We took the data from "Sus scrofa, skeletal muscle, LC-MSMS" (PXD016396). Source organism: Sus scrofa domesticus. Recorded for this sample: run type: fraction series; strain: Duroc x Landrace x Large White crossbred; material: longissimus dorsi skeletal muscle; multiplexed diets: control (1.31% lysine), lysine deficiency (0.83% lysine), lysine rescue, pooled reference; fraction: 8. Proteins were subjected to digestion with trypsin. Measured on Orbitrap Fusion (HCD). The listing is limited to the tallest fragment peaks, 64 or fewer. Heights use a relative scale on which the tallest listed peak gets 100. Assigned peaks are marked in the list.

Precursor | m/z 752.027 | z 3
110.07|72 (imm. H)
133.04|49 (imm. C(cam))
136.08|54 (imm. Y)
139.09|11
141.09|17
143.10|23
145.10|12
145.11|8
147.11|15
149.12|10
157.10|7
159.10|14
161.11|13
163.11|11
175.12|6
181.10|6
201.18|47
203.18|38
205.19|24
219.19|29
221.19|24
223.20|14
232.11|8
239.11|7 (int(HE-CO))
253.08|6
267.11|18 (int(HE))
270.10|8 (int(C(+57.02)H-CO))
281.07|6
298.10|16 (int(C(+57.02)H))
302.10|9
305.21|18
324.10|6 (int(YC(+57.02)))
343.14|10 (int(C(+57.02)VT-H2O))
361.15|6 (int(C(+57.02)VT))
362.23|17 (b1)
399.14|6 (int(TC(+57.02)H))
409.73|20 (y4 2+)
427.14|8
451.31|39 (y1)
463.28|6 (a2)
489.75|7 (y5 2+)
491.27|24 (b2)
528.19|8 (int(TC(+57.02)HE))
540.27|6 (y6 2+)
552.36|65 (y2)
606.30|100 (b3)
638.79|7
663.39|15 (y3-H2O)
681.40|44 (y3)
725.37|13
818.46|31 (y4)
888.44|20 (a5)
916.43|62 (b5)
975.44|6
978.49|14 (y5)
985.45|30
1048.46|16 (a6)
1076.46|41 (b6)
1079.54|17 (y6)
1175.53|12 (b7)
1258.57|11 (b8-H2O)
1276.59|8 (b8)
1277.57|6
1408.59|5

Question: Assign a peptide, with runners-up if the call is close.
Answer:
- (+304.21)-GEDFYC(+57.02)VTC(+57.02)HETK(+304.21) [firm, 99%]